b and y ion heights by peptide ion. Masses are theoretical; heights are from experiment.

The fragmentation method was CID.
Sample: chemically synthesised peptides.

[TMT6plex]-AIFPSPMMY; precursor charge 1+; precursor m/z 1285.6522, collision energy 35
414.291 -> 0.320 b2
541.215 -> 0.170 y4
561.360 -> 1.000 b3
628.247 -> 0.030 y5
658.413 -> 0.060 b4
725.300 -> 0.300 y6
745.445 -> 0.580 b5
842.497 -> 0.020 b6
872.368 -> 0.420 y7
973.538 -> 0.530 b7
985.452 -> 0.060 y8
1104.578 -> 0.960 b8

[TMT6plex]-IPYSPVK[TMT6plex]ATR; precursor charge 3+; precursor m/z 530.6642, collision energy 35
175.119 -> 0.030 y1
343.254 -> 0.190 b1
450.795 -> 0.040 y6^2+
494.311 -> 0.030 y7^2+
575.843 -> 0.010 y8^2+
603.370 -> 0.030 b3
622.394 -> 0.030 b7^2+
624.369 -> 1.000 y9^2+
657.913 -> 0.050 b8^2+
690.402 -> 0.040 b4
708.437 -> 0.070 b9^2+
900.583 -> 0.020 y6
987.615 -> 0.010 y7

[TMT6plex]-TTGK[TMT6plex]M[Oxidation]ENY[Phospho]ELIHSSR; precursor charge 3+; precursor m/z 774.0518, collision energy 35
243.625 -> 0.030 y4^2+
262.151 -> 0.050 y2
300.167 -> 0.010 y5^2+
331.218 -> 0.140 b1
349.183 -> 0.230 y3
423.776 -> 0.220 b4^2+
432.266 -> 0.100 b2
486.242 -> 0.570 y4
489.287 -> 0.070 b3
497.294 -> 0.120 b5^2+
542.745 -> 0.050 y8^2+
561.815 -> 0.340 b6^2+
599.326 -> 0.180 y5
618.837 -> 0.240 b7^2+
664.288 -> 0.100 y10^2+
712.410 -> 0.450 y6
740.351 -> 0.430 b8^2+
804.873 -> 0.360 b9^2+
841.453 -> 0.130 y7
846.545 -> 0.160 b4
861.415 -> 0.510 b10^2+
916.434 -> 0.090 y12^2+
917.957 -> 1.000 b11^2+
944.945 -> 0.230 y13^2+
986.486 -> 0.360 b12^2+
993.580 -> 0.090 b5
995.469 -> 0.390 y14^2+
1030.002 -> 0.070 b13^2+
1073.518 -> 0.220 b14^2+
1084.482 -> 0.310 y8
1122.623 -> 0.040 b6
1198.525 -> 0.090 y9
1327.568 -> 0.040 y10
1474.603 -> 0.020 y11

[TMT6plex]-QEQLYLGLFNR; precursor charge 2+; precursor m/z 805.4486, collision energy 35
289.162 -> 0.030 y2
358.229 -> 0.480 b1
436.230 -> 0.110 y3
487.271 -> 0.810 b2
549.314 -> 0.120 y4
606.336 -> 0.610 y5
615.330 -> 0.650 b3
719.420 -> 0.470 y6
728.414 -> 0.920 b4
882.483 -> 0.650 y7
891.477 -> 1.000 b5
995.567 -> 0.460 y8
1004.561 -> 0.770 b6
1061.583 -> 0.640 b7
1123.626 -> 0.910 y9
1174.667 -> 0.600 b8
1252.668 -> 0.840 y10
1321.735 -> 0.230 b9
1435.778 -> 0.350 b10

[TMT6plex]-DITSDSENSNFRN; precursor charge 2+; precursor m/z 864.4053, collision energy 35
345.197 -> 0.170 b1
458.281 -> 0.090 b2
550.273 -> 0.020 y4
559.329 -> 0.070 b3
637.305 -> 0.030 y5
646.361 -> 0.060 b4
751.348 -> 0.130 y6
761.388 -> 1.000 b5
798.379 -> 0.430 b12^2+
848.420 -> 0.120 b6
880.391 -> 0.020 y7
967.423 -> 0.680 y8
977.462 -> 0.180 b7
1082.450 -> 0.050 y9
1091.505 -> 0.070 b8
1169.482 -> 0.080 y10
1178.537 -> 0.030 b9
1270.529 -> 0.140 y11
1292.580 -> 0.060 b10
1383.614 -> 0.110 y12
1439.649 -> 0.030 b11

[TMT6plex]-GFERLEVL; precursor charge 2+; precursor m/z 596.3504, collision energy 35
231.170 -> 0.040 y2
287.192 -> 0.030 b1
315.203 -> 0.020 y5^2+
360.213 -> 0.230 y3
416.748 -> 0.080 b5^2+
434.260 -> 0.050 b2
453.258 -> 0.010 y7^2+
473.297 -> 0.100 y4
481.269 -> 1.000 b6^2+
530.803 -> 0.540 b7^2+
563.303 -> 0.220 b3
629.398 -> 0.120 y5
719.404 -> 0.030 b4
758.441 -> 0.030 y6
832.488 -> 0.180 b5
905.509 -> 0.030 y7
961.530 -> 0.050 b6
1060.599 -> 0.020 b7

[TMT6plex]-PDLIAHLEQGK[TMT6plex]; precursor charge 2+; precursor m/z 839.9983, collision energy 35
376.276 -> 0.270 y1
433.297 -> 0.190 y2
438.761 -> 0.010 b6^2+
442.250 -> 1.000 b2
470.774 -> 0.010 y6^2+
495.303 -> 0.010 b7^2+
506.293 -> 0.030 y7^2+
555.334 -> 0.490 b3
559.824 -> 0.020 b8^2+
561.356 -> 0.380 y3
562.835 -> 0.100 y8^2+
619.377 -> 0.060 y9^2+
623.853 -> 0.020 b9^2+
668.418 -> 0.710 b4
676.890 -> 0.020 y10^2+
690.398 -> 0.470 y4
739.455 -> 0.690 b5
803.482 -> 0.580 y5
876.514 -> 0.400 b6
940.541 -> 0.740 y6
989.598 -> 0.280 b7
1011.578 -> 0.930 y7
1118.641 -> 0.310 b8
1124.662 -> 0.340 y8
1237.747 -> 0.680 y9
1246.699 -> 0.160 b9
1303.721 -> 0.140 b10
1352.774 -> 0.050 y10

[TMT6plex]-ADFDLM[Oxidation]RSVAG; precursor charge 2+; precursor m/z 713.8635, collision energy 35
301.207 -> 0.050 b1
318.660 -> 0.010 y6^2+
416.234 -> 0.470 b2
489.278 -> 0.060 y5
547.779 -> 0.130 b7^2+
563.303 -> 0.280 b3
563.763 -> 0.160 y10^2+
591.295 -> 0.150 b8^2+
636.313 -> 0.080 y6
640.829 -> 0.260 b9^2+
676.348 -> 0.470 b10^2+
678.330 -> 1.000 b4
749.397 -> 0.470 y7
791.414 -> 0.160 b5
864.424 -> 0.030 y8
938.449 -> 0.030 b6
1011.493 -> 0.290 y9
1126.520 -> 0.070 y10
1181.582 -> 0.010 b8

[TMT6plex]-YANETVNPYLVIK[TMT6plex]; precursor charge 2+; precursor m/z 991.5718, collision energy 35
376.276 -> 0.440 y1
393.234 -> 0.150 b1
464.271 -> 0.150 b2
481.318 -> 0.020 y6^2+
489.360 -> 0.460 y2
578.314 -> 0.160 b3
587.873 -> 0.040 y8^2+
588.428 -> 0.410 y3
701.512 -> 0.210 y4
702.919 -> 0.030 y10^2+
707.356 -> 0.400 b4
808.404 -> 0.430 b5
864.576 -> 0.090 y5
907.472 -> 0.680 b6
961.628 -> 0.970 y6
1021.515 -> 1.000 b7
1075.671 -> 0.650 y7
1118.568 -> 0.050 b8
1174.740 -> 0.210 y8
1275.787 -> 0.350 y9
1281.631 -> 0.190 b9
1394.715 -> 0.340 b10
1404.830 -> 0.090 y10
1493.784 -> 0.390 b11
1518.873 -> 0.170 y11
1589.910 -> 0.220 y12
1606.868 -> 0.310 b12

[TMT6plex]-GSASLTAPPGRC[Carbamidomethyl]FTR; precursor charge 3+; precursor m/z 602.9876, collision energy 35
175.119 -> 0.050 y1
276.167 -> 0.033 y2
287.192 -> 0.017 b1
374.224 -> 0.150 b2
423.235 -> 0.050 y3
445.261 -> 0.133 b3
447.224 -> 0.033 y7^2+
495.751 -> 0.517 y8^2+
531.269 -> 0.150 y9^2+
532.293 -> 0.433 b4
581.793 -> 0.650 y10^2+
583.266 -> 0.233 y4
612.849 -> 0.067 b11^2+
638.335 -> 0.067 y11^2+
645.377 -> 0.267 b5
681.851 -> 0.083 y12^2+
692.864 -> 0.100 b12^2+
717.370 -> 0.083 y13^2+
746.425 -> 0.350 b6
760.886 -> 0.167 y14^2+
766.398 -> 0.117 b13^2+
796.388 -> 0.033 y6
816.922 -> 0.383 b14^2+
817.462 -> 1.000 b7
893.441 -> 0.050 y7
990.494 -> 0.083 y8

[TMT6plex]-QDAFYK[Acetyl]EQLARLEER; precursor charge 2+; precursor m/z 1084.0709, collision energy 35
304.162 -> 0.010 y2
358.229 -> 0.030 b1
433.204 -> 0.030 y3
473.256 -> 0.230 b2
544.293 -> 0.060 b3
546.288 -> 0.060 y4
691.361 -> 0.070 b4
697.861 -> 0.020 b9^2+
733.380 -> 0.020 b10^2+
773.426 -> 0.020 y6
811.430 -> 0.050 b11^2+
812.428 -> 0.020 y12^2+
847.947 -> 1.000 y13^2+
854.425 -> 0.080 b5
867.972 -> 0.040 b12^2+
886.510 -> 0.010 y7
905.460 -> 0.080 y14^2+
932.494 -> 0.090 b13^2+
997.015 -> 0.140 b14^2+
1014.569 -> 0.080 y8
1024.530 -> 0.070 b6
1143.612 -> 0.010 y9
1153.573 -> 0.110 b7
1281.631 -> 0.040 b8
1313.717 -> 0.010 y10
1394.715 -> 0.030 b9
1465.752 -> 0.020 b10
1621.854 -> 0.020 b11
1623.849 -> 0.020 y12
1694.886 -> 0.050 y13
1734.938 -> 0.010 b12
1863.980 -> 0.070 b13
1993.023 -> 0.060 b14

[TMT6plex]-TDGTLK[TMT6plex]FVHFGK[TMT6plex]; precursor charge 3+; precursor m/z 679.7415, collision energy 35
331.218 -> 0.050 b1
376.276 -> 0.070 y1
433.297 -> 0.300 y2
446.245 -> 0.390 b2
503.266 -> 0.010 b3
537.832 -> 0.190 b6^2+
580.366 -> 0.390 y3
604.314 -> 0.050 b4
611.366 -> 0.410 b7^2+
660.913 -> 1.000 y7^2+
717.424 -> 0.510 y4
729.429 -> 0.470 b9^2+
767.979 -> 0.040 y9^2+
796.490 -> 0.720 y10^2+
802.964 -> 0.230 b10^2+
816.493 -> 0.120 y5
831.474 -> 0.040 b11^2+
854.003 -> 0.140 y11^2+
963.561 -> 0.080 y6
1074.656 -> 0.010 b6
1221.724 -> 0.020 b7
1320.819 -> 0.050 y7
1457.852 -> 0.010 b9